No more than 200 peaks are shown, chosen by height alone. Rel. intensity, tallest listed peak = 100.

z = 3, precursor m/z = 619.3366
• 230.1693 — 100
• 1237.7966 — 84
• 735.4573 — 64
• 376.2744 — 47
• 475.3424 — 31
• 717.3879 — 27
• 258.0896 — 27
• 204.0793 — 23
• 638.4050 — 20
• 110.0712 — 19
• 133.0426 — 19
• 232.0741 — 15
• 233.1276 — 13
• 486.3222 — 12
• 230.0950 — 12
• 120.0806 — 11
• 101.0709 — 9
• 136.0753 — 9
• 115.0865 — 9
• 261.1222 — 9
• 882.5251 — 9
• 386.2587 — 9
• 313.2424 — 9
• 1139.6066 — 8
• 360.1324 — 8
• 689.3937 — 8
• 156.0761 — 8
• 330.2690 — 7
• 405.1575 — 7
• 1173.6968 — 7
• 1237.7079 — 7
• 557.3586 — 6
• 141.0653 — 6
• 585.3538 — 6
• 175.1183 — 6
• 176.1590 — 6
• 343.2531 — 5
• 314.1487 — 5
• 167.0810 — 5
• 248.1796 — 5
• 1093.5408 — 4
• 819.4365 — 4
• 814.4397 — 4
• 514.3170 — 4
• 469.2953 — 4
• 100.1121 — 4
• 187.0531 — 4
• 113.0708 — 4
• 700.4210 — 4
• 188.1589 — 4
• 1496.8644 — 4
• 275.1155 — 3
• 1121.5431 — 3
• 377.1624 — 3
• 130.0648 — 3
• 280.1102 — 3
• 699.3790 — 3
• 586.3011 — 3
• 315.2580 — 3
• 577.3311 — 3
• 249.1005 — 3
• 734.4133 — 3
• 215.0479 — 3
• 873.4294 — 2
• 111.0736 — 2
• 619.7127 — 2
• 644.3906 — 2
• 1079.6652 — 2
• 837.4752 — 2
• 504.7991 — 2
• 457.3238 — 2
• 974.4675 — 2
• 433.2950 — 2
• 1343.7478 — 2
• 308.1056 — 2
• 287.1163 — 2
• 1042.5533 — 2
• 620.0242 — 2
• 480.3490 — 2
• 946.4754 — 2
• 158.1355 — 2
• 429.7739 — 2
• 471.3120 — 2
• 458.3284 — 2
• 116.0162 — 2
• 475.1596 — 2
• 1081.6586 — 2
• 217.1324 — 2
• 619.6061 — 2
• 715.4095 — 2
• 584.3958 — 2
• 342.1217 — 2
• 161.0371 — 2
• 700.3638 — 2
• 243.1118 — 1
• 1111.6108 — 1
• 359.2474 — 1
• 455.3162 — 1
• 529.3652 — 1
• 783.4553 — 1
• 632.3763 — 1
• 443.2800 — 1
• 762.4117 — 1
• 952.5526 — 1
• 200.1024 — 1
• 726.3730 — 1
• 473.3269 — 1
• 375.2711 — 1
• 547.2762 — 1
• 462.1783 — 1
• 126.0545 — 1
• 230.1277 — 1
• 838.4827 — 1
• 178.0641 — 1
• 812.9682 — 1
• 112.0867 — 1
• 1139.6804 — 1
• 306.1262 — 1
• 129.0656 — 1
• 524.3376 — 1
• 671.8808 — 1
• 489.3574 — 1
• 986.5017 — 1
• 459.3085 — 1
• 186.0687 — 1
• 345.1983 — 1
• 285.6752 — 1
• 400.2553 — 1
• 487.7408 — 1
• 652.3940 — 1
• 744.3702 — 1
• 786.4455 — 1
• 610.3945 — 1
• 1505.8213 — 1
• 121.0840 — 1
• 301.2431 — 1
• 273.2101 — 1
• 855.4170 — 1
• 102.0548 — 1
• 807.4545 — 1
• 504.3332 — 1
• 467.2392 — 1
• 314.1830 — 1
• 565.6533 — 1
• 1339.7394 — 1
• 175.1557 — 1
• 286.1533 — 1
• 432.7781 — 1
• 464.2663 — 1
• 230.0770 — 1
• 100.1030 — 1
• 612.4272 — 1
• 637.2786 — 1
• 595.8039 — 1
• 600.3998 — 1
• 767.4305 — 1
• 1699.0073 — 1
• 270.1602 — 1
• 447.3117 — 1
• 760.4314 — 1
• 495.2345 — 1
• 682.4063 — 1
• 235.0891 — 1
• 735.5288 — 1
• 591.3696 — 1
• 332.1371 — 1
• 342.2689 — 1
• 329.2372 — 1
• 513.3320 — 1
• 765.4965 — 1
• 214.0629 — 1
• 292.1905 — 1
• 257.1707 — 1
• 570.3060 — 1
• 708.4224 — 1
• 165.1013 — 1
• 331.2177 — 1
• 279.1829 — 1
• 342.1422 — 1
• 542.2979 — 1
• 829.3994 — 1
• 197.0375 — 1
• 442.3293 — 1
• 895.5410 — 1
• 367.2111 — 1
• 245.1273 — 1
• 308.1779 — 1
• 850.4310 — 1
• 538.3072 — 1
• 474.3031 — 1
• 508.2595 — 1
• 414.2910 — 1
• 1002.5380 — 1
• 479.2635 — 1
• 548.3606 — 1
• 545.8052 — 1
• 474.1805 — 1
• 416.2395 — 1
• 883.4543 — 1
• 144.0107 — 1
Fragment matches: 101.0709 (Q immonium), 120.0806 (F immonium), 121.0840 (F immonium isotope), 133.0426 (a1), 136.0753 (Y immonium), 204.0793 (a2), 214.0629 (b2-H2O), 230.1693 (tag ion), 232.0741 (b2), 332.1371 (a3), 342.1217 (b3-H2O), 359.2474 (y1-NH3), 360.1324 (b3), 376.2744 (y1), 405.1575 (internal PC(+57.02)F), 475.3424 (y2), 487.7408 (b6++), 557.3586 (internal AQK(+229.16)), 570.3060 (y7++), 638.4050 (y3), 689.3937 (a4), 699.3790 (b4-H2O), 700.3638 (b4-NH3), 717.3879 (b4), 735.4573 (y4), 762.4117 (internal K(+229.16)PC(+57.02)F), 786.4455 (a5), 812.9682 (y9++), 814.4397 (b5), 882.5251 (y5), 946.4754 (a6), 974.4675 (b6), 1042.5533 (y6), 1093.5408 (a7), 1121.5431 (b7), 1139.6066 (y7), 1496.8644 (y8)
Peptide: C(+57.02)AQK(+229.16)PC(+57.02)FPYVK(+229.16) (confidence 99%)
Mods: carbamidomethylation on C1, a TMT 6/10/11-plex tag on K4, carbamidomethylation on C6 and a TMT 6/10/11-plex tag on K11; Monoisotopic mass: 1854.9890 Da; Backbone bonds with an ion: 9 of 10; Protein match: Thrombospondin (NEMVEDRAFT_v1g168100, A7S9R9); Species: Nematostella vectensis; Measured neutral mass: 1854.988 Da; Order not shown by the fragments: C1-A2

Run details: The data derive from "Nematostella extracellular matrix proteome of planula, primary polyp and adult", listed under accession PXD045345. Source organism: Nematostella vectensis. Recorded for this sample: material: decellularized mesoglea (extracellular matrix). The sample was digested using trypsin. For these measurements the instrument was Q Exactive.